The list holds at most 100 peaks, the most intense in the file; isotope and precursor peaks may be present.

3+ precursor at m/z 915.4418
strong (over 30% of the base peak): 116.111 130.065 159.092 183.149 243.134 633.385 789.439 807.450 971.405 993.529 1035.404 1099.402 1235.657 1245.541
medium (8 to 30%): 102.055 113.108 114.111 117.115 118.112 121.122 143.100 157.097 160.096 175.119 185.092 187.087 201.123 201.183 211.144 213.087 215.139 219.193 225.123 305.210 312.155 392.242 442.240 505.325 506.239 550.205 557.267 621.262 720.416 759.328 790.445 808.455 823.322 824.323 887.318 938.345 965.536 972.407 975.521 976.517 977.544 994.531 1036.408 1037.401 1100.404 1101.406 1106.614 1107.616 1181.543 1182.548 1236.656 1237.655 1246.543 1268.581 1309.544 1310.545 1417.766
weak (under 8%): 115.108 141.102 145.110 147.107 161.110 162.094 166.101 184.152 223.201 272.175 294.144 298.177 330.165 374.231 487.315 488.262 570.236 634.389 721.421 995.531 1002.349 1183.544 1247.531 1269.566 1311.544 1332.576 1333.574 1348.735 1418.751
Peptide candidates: {"(itraq8)-SIQSSWIELSPIPDSDDM(ox)TM(ox)R": "firm, 99%"}
Calculated mass: 2743.2988 Da; Precursor error: +1.8 ppm; Cleavages seen: 15 of 20; Precursor neutral mass: 2743.304 Da; Residues whose order the peaks leave open: P11-I12, S15-D17, M18-M20
Interpreted peaks: 159.092 is Imm-W; 183.149 is internal PI-CO; 993.529 is b6; 1035.404 is y9-CH4SO; 807.450 is b5; 1099.402 is y9; 1235.657 is b8; 1245.541 is y11-CH4SO; 789.439 is b5-H2O; 633.385 is b3; 116.111 is reporter ion; 243.134 is internal IE; 121.122 is reporter ion; 994.531 is b6 isotope; 1106.614 is b7; 1036.408 is y9-CH4SO isotope; 113.108 is reporter ion; 1236.656 is b8 isotope; 185.092 is internal SP; 975.521 is b6-H2O; 1246.543 is y11-CH4SO isotope; 720.416 is b4; 1100.404 is y9 isotope; 392.242 is b1; 505.325 is b2; 1309.544 is y11; 823.322 is y7-CH4SO; 312.155 is internal ELS-H2O; 808.455 is b5 isotope; 211.144 is internal PI; 175.119 is y1; 213.087 is internal PD; 887.318 is y7; 117.115 is reporter ion; 1107.616 is b7 isotope; 1310.545 is y11 isotope; 790.445 is b5-H2O isotope; 305.210 is whole tag; 550.205 is y9++; 506.239 is y4-CH4SO; 1237.655 is b8 2nd isotope; 976.517 is b6-H2O isotope; 965.536 is a6; 215.139 is internal IE-CO; 118.112 is reporter ion; 225.123 is internal IE-H2O; 201.123 is internal LS; 1101.406 is y9 2nd isotope; 938.345 is y8-CH4SO; 102.055 is Imm-E; 114.111 is reporter ion; 621.262 is y5-CH4SO; 157.097 is internal SP-CO; 1417.766 is b10-H2O; 160.096 is Imm-W isotope; 824.323 is y7-CH4SO isotope; 634.389 is b3 isotope; 298.177 is internal LSP; 1333.574 is y12-CH4SO isotope; 184.152 is internal PI-CO isotope; 1332.576 is y12-CH4SO; 487.315 is b2-H2O; 1418.751 is b10-NH3; 1348.735 is b9; 570.236 is y4; 995.531 is b6 2nd isotope; 115.108 is reporter ion; 330.165 is internal ELS; 721.421 is b4 isotope; 1311.544 is y11 2nd isotope; 1002.349 is y8

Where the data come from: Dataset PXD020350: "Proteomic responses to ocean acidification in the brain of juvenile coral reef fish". Taxon: Acanthochromis polyacanthus. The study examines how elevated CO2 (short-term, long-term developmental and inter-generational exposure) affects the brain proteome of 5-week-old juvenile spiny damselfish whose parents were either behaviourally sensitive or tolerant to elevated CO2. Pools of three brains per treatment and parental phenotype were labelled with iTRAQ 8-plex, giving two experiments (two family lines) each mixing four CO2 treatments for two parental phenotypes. Sample details: material: whole brain; time: juvenile, 5 weeks old; extract: protein, tryptic peptides, SCX fractionated; mixed channels: control and elevated CO2 (short-term, long-term, inter-generational) for sensitive and tolerant parental phenotypes. Proteins were cut into peptides with trypsin. Acquisition was done on Q Exactive HF.